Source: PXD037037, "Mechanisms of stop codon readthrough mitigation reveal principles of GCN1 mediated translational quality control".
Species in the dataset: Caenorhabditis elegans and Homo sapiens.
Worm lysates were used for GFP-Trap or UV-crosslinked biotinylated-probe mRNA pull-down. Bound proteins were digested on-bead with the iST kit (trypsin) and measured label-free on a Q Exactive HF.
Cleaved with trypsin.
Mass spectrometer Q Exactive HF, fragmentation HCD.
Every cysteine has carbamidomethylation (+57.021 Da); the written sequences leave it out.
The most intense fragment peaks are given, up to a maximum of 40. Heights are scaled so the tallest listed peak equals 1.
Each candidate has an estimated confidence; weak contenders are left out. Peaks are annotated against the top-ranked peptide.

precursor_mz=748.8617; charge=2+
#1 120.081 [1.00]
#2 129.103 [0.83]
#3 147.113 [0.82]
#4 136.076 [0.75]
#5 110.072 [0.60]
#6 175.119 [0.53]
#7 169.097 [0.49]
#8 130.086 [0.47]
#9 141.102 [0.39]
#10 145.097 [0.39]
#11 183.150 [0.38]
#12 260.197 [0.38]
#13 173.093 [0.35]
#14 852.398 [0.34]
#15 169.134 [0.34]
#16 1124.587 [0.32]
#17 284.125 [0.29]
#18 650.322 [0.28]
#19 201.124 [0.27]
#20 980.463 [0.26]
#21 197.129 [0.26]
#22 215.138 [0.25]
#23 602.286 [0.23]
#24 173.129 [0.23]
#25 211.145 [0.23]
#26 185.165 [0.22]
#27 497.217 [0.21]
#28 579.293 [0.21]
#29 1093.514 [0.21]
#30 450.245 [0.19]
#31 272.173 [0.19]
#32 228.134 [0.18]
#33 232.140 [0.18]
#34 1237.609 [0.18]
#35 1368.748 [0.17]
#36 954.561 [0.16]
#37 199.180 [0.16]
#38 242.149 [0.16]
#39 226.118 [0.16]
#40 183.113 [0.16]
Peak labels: 175.119 y1, 232.140 y2, 450.245 y4, 579.293 y5, 650.322 y6, 852.398 y7, 980.463 y8, 1237.609 y11, 173.093 b2, 145.097 a2, 120.081 imm F
Peptide: TASSGLQW(+15.99)AEAFGR
Match confidence: probable
Elemental formula: C65H97N19O22 | Precursor error: +2.2 ppm | Intensity explained: 29% | Backbone bonds with an ion: 9 of 13 | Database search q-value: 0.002 | Protein: Putative phospholipase B-like 1 (Y37D8A.2, Q9XWV2) | Residues: 313-326 | Measured neutral mass: 1495.709 Da